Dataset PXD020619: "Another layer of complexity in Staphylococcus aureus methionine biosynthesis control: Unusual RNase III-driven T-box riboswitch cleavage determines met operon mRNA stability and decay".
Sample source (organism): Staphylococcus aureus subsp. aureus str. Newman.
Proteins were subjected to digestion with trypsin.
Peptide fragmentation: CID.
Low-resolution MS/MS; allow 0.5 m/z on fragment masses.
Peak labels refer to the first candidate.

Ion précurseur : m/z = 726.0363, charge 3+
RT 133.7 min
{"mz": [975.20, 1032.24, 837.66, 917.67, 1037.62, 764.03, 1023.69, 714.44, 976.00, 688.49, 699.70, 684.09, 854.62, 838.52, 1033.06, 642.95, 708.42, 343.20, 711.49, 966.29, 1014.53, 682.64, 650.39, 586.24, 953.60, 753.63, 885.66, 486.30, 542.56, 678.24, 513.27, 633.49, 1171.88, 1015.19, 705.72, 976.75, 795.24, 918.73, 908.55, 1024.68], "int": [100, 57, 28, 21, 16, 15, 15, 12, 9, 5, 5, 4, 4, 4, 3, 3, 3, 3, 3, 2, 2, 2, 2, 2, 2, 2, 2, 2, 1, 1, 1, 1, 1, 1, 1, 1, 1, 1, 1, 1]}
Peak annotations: 343.20 -> b3, 642.95 -> y11^2, 688.49 -> y17^3, 699.70 -> y12^2, 764.03 -> y13^2, 837.66 -> y14^2, 854.62 -> y7, 917.67 -> y15^2, 966.29 -> y16-18^2, 975.20 -> y16^2, 1032.24 -> y17^2
Assignment: INDC(cam)FELLSMVTYADK(+8)LK(+8)
P(correct): 99%
Also possible: none found
Chemical formula: C84[13C]12H154N18[15N]4O30S2
Theoretical neutral mass: 2175.0927 Da
Precursor mass error: -2.6 ppm
Matched intensity: 71%
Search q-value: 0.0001
From protein: Transcriptional regulator SarA (sarA, A6QES8)
Position in protein: 6-23
Species: Staphylococcus aureus
Neutral mass: 2175.087 Da
Stretches of unproven order: L8-V11, T12-K18